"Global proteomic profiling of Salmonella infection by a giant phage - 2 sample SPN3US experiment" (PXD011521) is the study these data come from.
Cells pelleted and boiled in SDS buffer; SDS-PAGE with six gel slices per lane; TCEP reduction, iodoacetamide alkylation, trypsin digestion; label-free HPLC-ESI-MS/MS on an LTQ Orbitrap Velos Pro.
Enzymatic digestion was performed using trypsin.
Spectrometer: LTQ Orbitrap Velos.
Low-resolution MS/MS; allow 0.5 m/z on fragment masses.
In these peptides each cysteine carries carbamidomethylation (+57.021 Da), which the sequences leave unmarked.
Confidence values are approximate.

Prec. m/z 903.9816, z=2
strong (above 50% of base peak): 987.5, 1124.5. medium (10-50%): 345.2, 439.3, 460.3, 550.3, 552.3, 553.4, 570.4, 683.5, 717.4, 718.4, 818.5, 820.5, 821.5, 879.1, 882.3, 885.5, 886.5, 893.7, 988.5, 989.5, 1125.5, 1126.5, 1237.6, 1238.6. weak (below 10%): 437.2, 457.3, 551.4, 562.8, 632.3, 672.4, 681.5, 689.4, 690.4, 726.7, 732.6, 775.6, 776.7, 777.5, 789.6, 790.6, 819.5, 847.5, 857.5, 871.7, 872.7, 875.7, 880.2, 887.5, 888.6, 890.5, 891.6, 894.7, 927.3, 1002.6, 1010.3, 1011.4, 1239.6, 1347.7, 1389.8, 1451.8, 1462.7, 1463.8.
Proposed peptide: [+26.0157]-MVVTLIHPIAMDDGLR, 85%; another sequence or form, 15%
PTMs: an acetaldehyde adduct on the N-terminus | Mass error: -2.5 ppm | Observed mass: 1805.949 Da
Assigned peaks:
| m/z | ion |
|---|---|
| 987.5 | y9+ |
| 1124.5 | y10+ |
| 1125.5 | y10+ 13C |
| 988.5 | y9+ 13C |
| 552.3 | b5-H2O+ |
| 717.4 | y13-H2O++ |
| 439.3 | b4-H2O+ |
| 1237.6 | y11+ |
| 820.5 | b7+ |
| 683.5 | b6+ |
| 1238.6 | y11+ 13C |
| 553.4 | b5-H2O+ 13C |
| 570.4 | b5+ |
| 345.2 | y3+ |
| 460.3 | y4+ |
| 821.5 | b7+ 13C |
| 457.3 | b4+ |
| 726.7 | y13++ |
| 890.5 | y8+ |
| 1462.7 | b13+ |
| 1347.7 | b12+ |
| 562.8 | y10++ |
| 777.5 | y7+ |
| 1451.8 | y13+ |
| 1463.8 | b13+ 13C |
| 1002.6 | a9+ |